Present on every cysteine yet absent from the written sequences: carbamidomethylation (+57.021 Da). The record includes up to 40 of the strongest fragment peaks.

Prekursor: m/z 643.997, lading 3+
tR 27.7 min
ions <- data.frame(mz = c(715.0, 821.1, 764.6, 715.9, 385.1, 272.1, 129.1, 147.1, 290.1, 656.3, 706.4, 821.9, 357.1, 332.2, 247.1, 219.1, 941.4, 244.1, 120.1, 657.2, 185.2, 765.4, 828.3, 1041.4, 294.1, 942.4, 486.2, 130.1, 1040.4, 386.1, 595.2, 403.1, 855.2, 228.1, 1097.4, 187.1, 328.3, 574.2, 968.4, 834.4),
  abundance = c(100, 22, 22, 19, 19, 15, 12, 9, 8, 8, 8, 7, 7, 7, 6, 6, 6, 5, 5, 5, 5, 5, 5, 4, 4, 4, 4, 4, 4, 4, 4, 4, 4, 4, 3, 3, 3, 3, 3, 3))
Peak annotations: {"147.1": "y1 +K", "332.2": "y3 +GQ", "574.2": "y5 +LE", "834.4": "y7 +ME", "715.0": "y12^2", "764.6": "y13^2 +V", "821.1": "y14^2 +L", "290.1": "b2 +EC", "403.1": "b3 +L", "828.3": "b14^2", "129.1": "y1-H2O", "272.1": "b2-H2O", "385.1": "b3-H2O", "386.1": "b3-H2O 13C"}
Possible sequences:
* ECLVPIRLDMELEGQK [almost certain, 99%]
PTMs: only the fixed ones; Theoretical neutral mass: 1928.9700 Da; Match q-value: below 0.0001; Observed mass: 1928.969 Da

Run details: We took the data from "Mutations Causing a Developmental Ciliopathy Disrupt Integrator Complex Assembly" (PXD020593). Species listed for the study: Drosophila melanogaster and Homo sapiens. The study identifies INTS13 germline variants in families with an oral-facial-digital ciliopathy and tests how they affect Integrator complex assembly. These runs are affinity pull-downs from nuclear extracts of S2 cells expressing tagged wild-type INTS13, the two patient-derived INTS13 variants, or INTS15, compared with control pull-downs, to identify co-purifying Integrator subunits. Sample details: strain: S2. The proteins underwent trypsin digestion. Analysis was carried out on Orbitrap Fusion. Fragment tolerance: 0.5 m/z.